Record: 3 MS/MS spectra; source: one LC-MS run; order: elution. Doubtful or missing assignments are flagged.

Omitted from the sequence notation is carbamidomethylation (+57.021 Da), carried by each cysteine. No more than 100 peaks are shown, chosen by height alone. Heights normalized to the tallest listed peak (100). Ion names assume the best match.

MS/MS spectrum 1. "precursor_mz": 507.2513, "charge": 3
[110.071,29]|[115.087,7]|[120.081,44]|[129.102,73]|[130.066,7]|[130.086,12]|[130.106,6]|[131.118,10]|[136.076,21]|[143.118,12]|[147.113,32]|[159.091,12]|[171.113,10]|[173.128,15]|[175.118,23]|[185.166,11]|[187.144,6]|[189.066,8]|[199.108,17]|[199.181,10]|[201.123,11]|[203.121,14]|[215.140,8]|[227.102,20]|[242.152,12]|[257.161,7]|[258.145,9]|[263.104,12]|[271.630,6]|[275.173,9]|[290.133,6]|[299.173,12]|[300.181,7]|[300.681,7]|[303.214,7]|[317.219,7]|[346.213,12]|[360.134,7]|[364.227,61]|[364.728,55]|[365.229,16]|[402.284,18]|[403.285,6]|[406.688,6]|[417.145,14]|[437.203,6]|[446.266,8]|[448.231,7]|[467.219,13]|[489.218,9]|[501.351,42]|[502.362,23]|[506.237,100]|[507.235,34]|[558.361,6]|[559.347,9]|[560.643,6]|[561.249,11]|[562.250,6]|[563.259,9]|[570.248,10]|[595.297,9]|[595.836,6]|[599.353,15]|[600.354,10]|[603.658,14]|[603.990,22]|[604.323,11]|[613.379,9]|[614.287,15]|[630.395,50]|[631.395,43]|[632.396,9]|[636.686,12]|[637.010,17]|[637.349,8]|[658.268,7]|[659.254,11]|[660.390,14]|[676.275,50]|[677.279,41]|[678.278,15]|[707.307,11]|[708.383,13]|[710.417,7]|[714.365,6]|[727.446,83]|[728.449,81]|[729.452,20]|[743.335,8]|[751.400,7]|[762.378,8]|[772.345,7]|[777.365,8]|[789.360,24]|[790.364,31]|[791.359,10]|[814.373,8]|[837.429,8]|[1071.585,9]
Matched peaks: 175.12 is y1; 448.23 is y3; 595.30 is y4; 708.38 is y5; 837.43 is y6; 570.25 is b4; 406.69 is b6++; 110.07 is imm H; 120.08 is imm F; 159.09 is imm W
Rank 1: M(ox)REHLELFWSR (0.35)

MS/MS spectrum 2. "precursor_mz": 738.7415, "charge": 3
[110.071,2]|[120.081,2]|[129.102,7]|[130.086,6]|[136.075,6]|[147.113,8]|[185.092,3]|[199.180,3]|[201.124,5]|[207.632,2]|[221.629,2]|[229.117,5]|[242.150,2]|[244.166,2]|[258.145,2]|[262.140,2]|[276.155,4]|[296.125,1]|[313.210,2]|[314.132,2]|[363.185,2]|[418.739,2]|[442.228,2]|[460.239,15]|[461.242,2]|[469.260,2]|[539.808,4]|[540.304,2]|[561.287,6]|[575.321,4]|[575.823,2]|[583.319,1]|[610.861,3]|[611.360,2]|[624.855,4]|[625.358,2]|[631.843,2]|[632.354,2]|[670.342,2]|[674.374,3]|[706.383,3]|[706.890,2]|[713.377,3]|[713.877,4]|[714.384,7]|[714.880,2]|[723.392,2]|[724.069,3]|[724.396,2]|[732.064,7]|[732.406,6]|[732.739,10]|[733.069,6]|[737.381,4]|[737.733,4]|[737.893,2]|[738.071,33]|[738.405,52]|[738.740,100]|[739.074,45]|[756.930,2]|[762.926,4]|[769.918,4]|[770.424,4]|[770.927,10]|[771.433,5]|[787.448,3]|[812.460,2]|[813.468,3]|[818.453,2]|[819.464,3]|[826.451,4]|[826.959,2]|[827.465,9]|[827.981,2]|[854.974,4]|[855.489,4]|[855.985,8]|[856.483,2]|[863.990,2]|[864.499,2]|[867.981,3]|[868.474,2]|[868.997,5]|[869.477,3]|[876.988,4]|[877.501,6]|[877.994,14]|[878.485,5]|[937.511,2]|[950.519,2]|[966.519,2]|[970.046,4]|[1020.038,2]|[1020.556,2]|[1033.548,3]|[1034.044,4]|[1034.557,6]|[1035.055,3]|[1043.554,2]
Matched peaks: no ion series assigned
Rank 1: unassigned

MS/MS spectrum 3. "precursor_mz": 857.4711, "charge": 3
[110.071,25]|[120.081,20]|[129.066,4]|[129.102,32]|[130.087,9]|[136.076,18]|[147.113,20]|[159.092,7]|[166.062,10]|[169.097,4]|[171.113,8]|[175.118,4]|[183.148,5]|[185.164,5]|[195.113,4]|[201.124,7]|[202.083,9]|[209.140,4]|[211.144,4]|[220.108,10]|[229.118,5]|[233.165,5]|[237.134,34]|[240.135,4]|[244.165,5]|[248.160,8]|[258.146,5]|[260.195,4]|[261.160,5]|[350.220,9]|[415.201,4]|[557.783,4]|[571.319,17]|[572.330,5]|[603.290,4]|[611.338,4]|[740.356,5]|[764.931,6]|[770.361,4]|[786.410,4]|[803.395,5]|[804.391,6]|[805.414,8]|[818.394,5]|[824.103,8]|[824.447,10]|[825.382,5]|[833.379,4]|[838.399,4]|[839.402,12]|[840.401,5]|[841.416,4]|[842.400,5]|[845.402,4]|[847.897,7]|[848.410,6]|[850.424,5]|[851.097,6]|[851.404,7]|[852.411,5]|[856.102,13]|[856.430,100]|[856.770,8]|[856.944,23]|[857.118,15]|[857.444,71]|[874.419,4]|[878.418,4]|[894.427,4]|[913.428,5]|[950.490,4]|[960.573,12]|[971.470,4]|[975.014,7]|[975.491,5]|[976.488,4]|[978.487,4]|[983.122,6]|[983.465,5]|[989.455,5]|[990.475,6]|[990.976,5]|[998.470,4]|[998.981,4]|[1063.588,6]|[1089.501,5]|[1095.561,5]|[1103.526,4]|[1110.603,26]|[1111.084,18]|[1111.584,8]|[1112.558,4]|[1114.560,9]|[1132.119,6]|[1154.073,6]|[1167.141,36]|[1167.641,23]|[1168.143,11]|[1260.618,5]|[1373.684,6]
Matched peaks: 147.11 is y1; 248.16 is y2; 960.57 is y8; 1110.60 is y19++; 1167.14 is y20++; 237.13 is b2; 350.22 is b3; 1114.56 is b9; 557.78 is b9++; 805.41 is b14++; 975.01 is b17++; 129.10 is y1-H2O; 130.09 is y1-NH3; 740.36 is b13-NH3++; 209.14 is a2; 110.07 is imm H; 120.08 is imm F; 136.08 is imm Y; 1167.64 is y20++ 13C; 1168.14 is y20++ 13C2
Rank 1: VHITEQSRYPPSTLPLEIFITK at M+1 (0.90)
Chemical formula: C119H189N29O34
Intensity explained: 33%
Backbone bonds with an ion: 7 of 21
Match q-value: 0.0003
Source protein: Protocadherin Fat 2 (Fat2, Q5F226)
Organism: Mus musculus

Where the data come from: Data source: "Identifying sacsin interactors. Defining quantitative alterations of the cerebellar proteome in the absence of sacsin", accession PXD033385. The study covers Homo sapiens and Mus musculus. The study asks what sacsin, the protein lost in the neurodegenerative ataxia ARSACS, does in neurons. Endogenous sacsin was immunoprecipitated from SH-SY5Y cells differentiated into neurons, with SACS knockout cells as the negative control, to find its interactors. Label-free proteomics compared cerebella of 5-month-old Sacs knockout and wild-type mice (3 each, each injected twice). Sample details: strain: C57BL/6; material: cerebellum; genotype: wild type; extract: whole tissue lysate (8 M urea); method: Orbitrap Exploris 480. The enzyme used for digestion was trypsin. Fragmentation by HCD.